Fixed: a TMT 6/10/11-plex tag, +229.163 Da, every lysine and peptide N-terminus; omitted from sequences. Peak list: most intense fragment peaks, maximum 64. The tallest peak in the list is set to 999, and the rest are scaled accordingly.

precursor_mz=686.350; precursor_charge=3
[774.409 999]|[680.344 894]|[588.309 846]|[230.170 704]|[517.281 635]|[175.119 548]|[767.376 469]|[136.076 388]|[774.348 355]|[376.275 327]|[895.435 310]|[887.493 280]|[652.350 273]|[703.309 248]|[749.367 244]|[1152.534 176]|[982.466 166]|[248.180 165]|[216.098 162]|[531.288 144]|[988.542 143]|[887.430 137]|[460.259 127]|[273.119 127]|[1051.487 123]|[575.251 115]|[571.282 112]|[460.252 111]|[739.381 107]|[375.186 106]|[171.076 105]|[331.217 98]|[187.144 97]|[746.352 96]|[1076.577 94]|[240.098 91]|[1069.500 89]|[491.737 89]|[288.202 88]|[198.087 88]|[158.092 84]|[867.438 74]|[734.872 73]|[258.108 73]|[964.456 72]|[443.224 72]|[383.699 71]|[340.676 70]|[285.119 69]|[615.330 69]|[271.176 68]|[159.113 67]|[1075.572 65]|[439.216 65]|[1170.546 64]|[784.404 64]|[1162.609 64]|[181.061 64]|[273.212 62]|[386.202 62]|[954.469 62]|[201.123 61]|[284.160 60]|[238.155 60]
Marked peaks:
175.119 y1 +R
460.252 y4 +GLD
531.288 y5 +A
588.309 y6 +G
774.409 y8 +SV
887.493 y9 +I
988.542 y10 +T
1075.572 y11 +S
1162.609 y12 +S
331.217 b1 +T
460.259 b2 +E
517.281 b3 +G
680.344 b4 +Y
767.376 b5 +S
895.435 b6 +Q
982.466 b7 +S
1069.500 b8 +S
1170.546 b9 +T
158.092 y1-NH3
273.119 y2-NH3
386.202 y3-NH3
443.224 y4-NH3
571.282 y6-NH3
749.367 b5-H2O
964.456 b7-H2O
1051.487 b8-H2O
1152.534 b9-H2O
652.350 a4
739.381 a5
867.438 a6
954.469 a7
198.087 int SQ-H2O
201.123 int IS
216.098 int SQ
136.076 imm. Y
230.170 whole tag
Top candidate: TEGYSQSSTISVGAGLDR
Estimated probability: 99%
Mods: only the fixed ones
Calculated mass: 2056.0276 Da
Backbone bonds with an ion: 14 of 17
Protein match: Embryonic polarity protein dorsal (dl, P15330)
Species: Drosophila melanogaster
Measured neutral mass: 2056.028 Da

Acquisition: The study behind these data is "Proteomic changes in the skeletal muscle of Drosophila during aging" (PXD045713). Source organism: Drosophila melanogaster. The enzyme used for digestion was trypsin. Spectra were recorded on Orbitrap Fusion using HCD fragmentation.